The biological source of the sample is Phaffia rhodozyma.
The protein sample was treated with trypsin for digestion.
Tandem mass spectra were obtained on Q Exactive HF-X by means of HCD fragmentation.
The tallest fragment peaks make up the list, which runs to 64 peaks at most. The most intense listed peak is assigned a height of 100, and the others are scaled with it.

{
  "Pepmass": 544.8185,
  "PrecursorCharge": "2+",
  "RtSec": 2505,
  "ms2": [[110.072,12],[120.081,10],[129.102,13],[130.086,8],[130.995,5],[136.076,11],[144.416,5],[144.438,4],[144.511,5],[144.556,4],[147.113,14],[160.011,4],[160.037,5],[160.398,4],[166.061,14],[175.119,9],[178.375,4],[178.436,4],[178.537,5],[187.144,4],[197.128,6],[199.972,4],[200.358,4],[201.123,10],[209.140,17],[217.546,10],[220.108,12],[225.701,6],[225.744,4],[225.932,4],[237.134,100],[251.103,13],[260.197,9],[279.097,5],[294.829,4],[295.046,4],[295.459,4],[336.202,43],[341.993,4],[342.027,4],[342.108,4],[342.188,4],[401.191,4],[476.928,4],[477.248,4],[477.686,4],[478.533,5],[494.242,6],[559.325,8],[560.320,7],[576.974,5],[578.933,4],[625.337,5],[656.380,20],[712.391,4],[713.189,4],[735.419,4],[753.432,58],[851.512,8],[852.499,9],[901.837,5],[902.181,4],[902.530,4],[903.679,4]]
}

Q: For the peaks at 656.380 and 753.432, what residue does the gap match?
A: It works out to 97.052, which fits proline (P) (residue mass 97.053).

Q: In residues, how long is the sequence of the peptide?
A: Number of residues: 10.

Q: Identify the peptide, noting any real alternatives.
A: VHVPPPAMLK (very high, 99%)

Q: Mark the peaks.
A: imm. H 110.072 | y1-H2O 129.102 | y1-NH3 130.086 | y1 147.113 | int. VP 197.128 | a2 209.140 | b2 237.134 | y2 260.197 | b3 336.202 | int. PPPAM 494.242 | y5 559.325 | y6 656.380 | y7 753.432 | y8 852.499

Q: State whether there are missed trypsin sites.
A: No missed cleavages.

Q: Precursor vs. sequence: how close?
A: Calc. m/z 544.8179, error +1.1 ppm.

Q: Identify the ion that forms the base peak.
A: The m/z 237.134 peak is b2, meaning the first 2 residues (VH), charge 1+.

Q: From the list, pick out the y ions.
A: y1, y2, y5, y6, y7 and y8.